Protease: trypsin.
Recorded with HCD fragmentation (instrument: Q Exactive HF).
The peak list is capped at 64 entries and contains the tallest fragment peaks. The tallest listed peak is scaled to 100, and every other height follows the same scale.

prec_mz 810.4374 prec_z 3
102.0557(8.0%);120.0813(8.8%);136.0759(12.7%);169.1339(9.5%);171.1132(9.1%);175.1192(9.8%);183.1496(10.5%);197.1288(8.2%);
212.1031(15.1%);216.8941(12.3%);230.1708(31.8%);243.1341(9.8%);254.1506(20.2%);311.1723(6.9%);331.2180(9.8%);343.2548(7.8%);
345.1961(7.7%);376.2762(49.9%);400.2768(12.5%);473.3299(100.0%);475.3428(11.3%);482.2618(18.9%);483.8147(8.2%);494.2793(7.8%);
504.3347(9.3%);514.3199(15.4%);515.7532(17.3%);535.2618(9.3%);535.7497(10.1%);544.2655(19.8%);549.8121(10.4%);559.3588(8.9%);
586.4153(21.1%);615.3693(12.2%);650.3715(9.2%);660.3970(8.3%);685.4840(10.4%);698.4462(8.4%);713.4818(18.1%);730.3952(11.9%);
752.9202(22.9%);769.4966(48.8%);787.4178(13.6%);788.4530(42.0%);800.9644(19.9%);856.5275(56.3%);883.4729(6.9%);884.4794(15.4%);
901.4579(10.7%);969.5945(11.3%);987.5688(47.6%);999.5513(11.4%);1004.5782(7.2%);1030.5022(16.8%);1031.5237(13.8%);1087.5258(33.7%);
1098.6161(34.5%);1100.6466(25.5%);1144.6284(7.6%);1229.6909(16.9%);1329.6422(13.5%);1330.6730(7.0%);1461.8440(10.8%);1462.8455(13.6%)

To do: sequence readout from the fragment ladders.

Given a precursor m/z of 810.4374 and a charge of 3+, the neutral mass equals 2428.290 Da.

In the y series, reading runs from the C-terminus and begins at water plus a proton (19.018):
y1 175.1192: +156.1014 = R
y? 559.3588: +384.2396 = a gap, not read here
y? 769.4966: +210.1378 = a gap (could be L/I + P, in either order)
y? 856.5275: +87.0309 = S
y? 987.5688: +131.0413 = M
y? 1100.6466: +113.0778 = L/I
y? 1229.6909: +129.0443 = E
Last y -> MH+ (whole peptide): 1199.61 = a gap, not read here

b ladder, starting at 1.007 for a proton, read from the N-terminus:
b2 400.2768: +399.2695 = a gap (could be A + V, or G + L/I, after taking off the terminal +229.16, in either order)
b3 514.3199: +114.0431 = N
b4 615.3693: +101.0494 = T
b5 730.3952: +115.0259 = tentatively D
b6 787.4178: +57.0226 = G
b7 901.4579: +114.0401 = N
b8 1030.5022: +129.0443 = E
b9 1087.5258: +57.0236 = G
b11 1329.6422: +242.1164 = a gap (could be E + L/I, or N + Q, in either order)

b 1087.5258 plus y 1229.6909 differs from the neutral mass plus two protons by 113.09 = L/I

That gives [gap 399.2695]NT[gap 115.0259]GNEGLELMS[gap 210.1378][gap 384.2396]R; these steps do not settle the rest. Each L may be isoleucine.

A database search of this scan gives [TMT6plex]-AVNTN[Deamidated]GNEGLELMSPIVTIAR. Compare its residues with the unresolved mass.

399.2695 = [TMT6plex]-AV (calculated 399.268)
115.0259 = N[Deamidated] (calculated 115.027)
210.1378 = PI (calculated 210.137)
384.2396 = VTIA (calculated 384.237)
The peptide's calculated mass is 2428.283 Da.

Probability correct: 0.99
Matched peaks: y1 at 175.1192 | y5 at 559.3588 | y7 at 769.4966 | y8 at 856.5275 | y9 at 987.5688 | y10 at 1100.6466 | y11 at 1229.6909 | b2 at 400.2768 | b3 at 514.3199 | b4 at 615.3693 | b5 at 730.3952 | b6 at 787.4178 | b7 at 901.4579 | b8 at 1030.5022 | b9 at 1087.5258 | b11 at 1329.6422 | Imm-E at 102.0557 | tag ion at 230.1708